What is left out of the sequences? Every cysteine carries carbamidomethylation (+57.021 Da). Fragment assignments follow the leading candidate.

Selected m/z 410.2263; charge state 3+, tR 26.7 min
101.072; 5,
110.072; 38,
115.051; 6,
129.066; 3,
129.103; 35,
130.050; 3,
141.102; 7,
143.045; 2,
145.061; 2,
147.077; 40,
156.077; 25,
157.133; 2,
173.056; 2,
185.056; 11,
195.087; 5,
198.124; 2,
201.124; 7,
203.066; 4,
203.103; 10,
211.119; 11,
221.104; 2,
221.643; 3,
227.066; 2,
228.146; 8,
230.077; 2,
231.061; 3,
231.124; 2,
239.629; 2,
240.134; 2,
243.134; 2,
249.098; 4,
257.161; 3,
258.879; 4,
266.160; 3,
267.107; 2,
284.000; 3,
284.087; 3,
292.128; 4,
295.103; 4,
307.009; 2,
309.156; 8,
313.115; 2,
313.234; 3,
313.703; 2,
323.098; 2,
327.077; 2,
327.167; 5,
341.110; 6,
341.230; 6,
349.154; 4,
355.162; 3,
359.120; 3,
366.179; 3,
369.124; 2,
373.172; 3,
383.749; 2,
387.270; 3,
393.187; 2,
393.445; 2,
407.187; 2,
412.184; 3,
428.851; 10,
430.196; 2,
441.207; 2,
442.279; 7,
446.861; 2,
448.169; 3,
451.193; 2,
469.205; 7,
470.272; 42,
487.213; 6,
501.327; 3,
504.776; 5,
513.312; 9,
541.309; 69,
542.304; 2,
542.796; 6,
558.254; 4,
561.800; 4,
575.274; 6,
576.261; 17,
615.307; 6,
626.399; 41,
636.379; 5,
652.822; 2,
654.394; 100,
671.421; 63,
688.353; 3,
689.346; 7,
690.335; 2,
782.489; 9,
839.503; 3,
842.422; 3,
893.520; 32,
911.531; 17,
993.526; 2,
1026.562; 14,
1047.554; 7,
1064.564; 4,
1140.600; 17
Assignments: 115.051 -> internal-GG, 129.066 -> y2-H2O, 147.077 -> y2, 211.119 -> b2-NH3, 228.146 -> b2, 243.134 -> internal-LE, 313.234 -> a3, 341.230 -> b3, 442.279 -> a4, 470.272 -> b4, 504.776 -> b9-NH3^2, 513.312 -> a5, 541.309 -> b5, 558.254 -> y6-NH3, 561.800 -> b11-NH3^2, 575.274 -> y6, 626.399 -> a6, 636.379 -> b6-H2O, 654.394 -> b6, 782.489 -> b7, 893.520 -> b8-H2O, 911.531 -> b8, 1140.600 -> y11-NH3
Candidate peptides:
1. ARLEALKENGGA: 0.99
Molecular formula: C51H89N17O18
Explained intensity: 50%
Backbone bonds with an ion: 8 of 11
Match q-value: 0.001
Protein match: Apolipoprotein A-I (APOA1, P02647)
Residues: 200-211
Species: Homo sapiens
Observed mass: 1227.657 Da
Order taken from the database: A1-R2, N9-G10, G11-A12

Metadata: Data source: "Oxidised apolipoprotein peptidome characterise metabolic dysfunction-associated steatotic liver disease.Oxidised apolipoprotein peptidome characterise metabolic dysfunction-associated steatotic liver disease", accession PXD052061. Organism: Homo sapiens. Experimental condition: material: serum. No protease step here; the peptides were measured undigested. Source instrument: Q Exactive.